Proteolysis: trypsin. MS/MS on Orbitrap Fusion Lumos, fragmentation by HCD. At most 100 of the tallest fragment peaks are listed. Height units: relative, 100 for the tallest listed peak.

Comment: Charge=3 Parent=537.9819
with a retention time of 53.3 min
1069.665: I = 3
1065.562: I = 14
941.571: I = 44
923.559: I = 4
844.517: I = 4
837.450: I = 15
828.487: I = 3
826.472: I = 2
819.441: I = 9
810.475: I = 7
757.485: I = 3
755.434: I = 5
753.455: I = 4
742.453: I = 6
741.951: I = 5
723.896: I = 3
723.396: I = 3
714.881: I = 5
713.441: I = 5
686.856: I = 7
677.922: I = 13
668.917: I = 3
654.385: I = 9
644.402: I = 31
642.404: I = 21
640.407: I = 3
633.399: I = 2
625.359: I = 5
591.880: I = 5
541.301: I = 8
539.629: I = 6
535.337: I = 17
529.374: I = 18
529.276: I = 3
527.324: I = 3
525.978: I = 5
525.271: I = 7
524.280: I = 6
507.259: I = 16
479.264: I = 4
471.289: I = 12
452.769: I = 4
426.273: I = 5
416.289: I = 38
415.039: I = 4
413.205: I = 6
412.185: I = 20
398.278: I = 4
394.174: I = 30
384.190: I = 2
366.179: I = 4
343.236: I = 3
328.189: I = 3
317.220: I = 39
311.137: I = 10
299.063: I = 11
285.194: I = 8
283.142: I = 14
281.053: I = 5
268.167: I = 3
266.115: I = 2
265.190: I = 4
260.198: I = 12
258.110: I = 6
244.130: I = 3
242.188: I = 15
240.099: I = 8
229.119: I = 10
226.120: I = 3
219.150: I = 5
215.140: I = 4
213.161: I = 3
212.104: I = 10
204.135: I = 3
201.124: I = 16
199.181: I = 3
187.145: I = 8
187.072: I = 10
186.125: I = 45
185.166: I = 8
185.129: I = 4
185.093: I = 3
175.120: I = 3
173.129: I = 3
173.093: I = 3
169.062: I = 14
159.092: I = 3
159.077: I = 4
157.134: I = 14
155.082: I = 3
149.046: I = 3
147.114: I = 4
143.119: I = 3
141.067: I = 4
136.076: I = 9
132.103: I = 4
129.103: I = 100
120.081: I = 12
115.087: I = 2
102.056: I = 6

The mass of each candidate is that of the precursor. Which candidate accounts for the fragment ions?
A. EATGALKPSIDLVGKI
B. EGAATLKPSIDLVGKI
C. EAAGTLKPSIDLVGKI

Option B. For the b and y ions, the match counts are 15 for A, 20 for B and 16 for C.

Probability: 99%
Interpreted peaks: 132.103 [y1 +I] | 260.198 [y2 +K] | 317.220 [y3 +G] | 416.289 [y4 +V] | 529.374 [y5 +L] | 265.190 [y5^2+] | 644.402 [y6 +D] | 757.485 [y7 +I] | 844.517 [y8 +S] | 941.571 [y9 +P] | 471.289 [y9^2+] | 1069.665 [y10 +K] | 535.337 [y10^2+] | 591.880 [y11^2+ +L] | 642.404 [y12^2+ +T] | 677.922 [y13^2+ +A] | 713.441 [y14^2+ +A] | 741.951 [y15^2+ +G] | 187.072 [b2 +EG] | 258.110 [b3 +A] | 242.188 [y2-18] | 398.278 [y4-18] | 923.559 [y9-18] | 633.399 [y12-18^2+] | 668.917 [y13-18^2+] | 169.062 [b2-18] | 240.099 [b3-18] | 311.137 [b4-18] | 412.185 [b5-18] | 525.271 [b6-18] | 837.450 [b9-18] | 1065.562 [b11-18] | 102.056 [a1] | 159.077 [a2] | 155.082 [int. AT-18] | 173.093 [int. AT] | 173.129 [int. SI-28] | 185.093 [int. PS] | 185.166 [int. LV-28] | 186.125 [int. GK] | 187.145 [int. TL-28] | 201.124 [int. SI] | 213.161 [int. LV] | 215.140 [int. TL] | 226.120 [int. AAT-18] | 229.119 [int. ID] | 244.130 [int. AAT] | 285.194 [int. VGK] | 328.189 [int. DLV] | 343.236 [int. TLK] | 413.205 [int. PSID] | 426.273 [int. LKPS] | 625.359 [int. PSIDLV] | 742.453 [y15^2+ isotope]